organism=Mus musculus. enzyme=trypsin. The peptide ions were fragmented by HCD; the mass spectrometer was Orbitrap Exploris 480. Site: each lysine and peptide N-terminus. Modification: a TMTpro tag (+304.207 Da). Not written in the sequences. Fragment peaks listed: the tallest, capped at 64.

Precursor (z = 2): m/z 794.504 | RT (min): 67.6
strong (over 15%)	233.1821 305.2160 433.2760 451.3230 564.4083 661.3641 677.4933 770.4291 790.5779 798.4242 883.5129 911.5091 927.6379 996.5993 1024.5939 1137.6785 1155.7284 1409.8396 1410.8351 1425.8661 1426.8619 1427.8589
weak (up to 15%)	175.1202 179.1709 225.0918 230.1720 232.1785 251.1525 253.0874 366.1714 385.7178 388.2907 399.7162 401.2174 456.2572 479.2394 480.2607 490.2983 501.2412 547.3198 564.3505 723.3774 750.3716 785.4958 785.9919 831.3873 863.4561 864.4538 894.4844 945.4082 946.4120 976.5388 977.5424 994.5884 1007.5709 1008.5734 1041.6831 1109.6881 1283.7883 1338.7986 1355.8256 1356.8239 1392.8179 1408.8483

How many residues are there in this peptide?
Residues: 9.

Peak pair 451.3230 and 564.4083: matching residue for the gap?
The spacing comes out at 113.0853. That corresponds to leucine or isoleucine (L/I), residue mass 113.0841.

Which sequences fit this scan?
#1 QGGNHLILK, 0.99

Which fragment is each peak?
b5: 798.4242
b6: 911.5091
b7: 1024.5939
y1: 451.3230
y3: 677.4933
y2: 564.4083
b4: 661.3641
b8: 1137.6785
b1: 433.2760
y4: 790.5779
a5: 770.4291
a6: 883.5129
y5: 927.6379
whole tag: 305.2160
a7: 996.5993
y8: 1155.7284
prec-17^2: 785.9919
b3: 547.3198
b5^2: 399.7162
prec-18^2: 785.4958
b2: 490.2983
a8: 1109.6881
b6-17: 894.4844
internal HL: 251.1525
b7-17 iso1: 1008.5734
y6: 1041.6831
b7-17: 1007.5709
b6^2: 456.2572

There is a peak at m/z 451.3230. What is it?
m/z 451.3230 corresponds to y1, i.e. the last residue (K), charge 1+.

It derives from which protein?
SH3 and multiple ankyrin repeat domains protein 2 (Shank2, Q80Z38), residues 328 to 336.

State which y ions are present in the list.
y1, y2, y3, y4, y5, y6 and y8.